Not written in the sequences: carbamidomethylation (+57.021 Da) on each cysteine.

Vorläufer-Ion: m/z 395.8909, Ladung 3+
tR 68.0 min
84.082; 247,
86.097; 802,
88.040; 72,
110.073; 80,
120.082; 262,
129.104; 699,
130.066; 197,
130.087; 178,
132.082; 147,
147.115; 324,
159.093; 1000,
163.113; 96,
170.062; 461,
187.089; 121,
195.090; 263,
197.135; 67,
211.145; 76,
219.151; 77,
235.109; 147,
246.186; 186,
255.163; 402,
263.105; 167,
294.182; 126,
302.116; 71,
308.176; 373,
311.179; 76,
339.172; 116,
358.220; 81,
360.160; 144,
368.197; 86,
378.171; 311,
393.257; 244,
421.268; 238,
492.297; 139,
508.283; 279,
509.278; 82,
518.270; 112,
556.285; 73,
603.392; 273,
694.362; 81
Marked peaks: 84.082 imm K-NH3 | 86.097 imm L/I | 88.040 imm D | 110.073 imm H | 120.082 imm F | 129.104 y1-H2O | 130.087 y1-NH3 | 147.115 y1 | 159.093 imm W | 195.090 b2 | 197.135 y3 2+ | 235.109 int. DF-CO | 246.186 y2 | 263.105 int. DF | 302.116 int. WD | 308.176 b3 | 339.172 y5-NH3 2+ | 393.257 y3 | 421.268 b4 | 492.297 b5 | 508.283 y4 | 694.362 y5
Assignment: GHLLAWDFVK (very strong, 99%)
Modified residues: none; Monoisotopic mass: 1184.6342 Da; Share of listed intensity explained: 67%; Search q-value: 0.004; Protein's organism: Homo sapiens; Peptide ends: one end was not made by the enzyme

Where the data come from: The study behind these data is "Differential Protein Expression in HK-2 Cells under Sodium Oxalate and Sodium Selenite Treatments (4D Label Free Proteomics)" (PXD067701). Taxon: Homo sapiens. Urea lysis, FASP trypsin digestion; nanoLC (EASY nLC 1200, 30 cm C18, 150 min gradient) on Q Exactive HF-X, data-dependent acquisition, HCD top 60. The sample: strain: HK-2; material: cells. Digestion of the proteins employed trypsin. Fragmentation was carried out by HCD.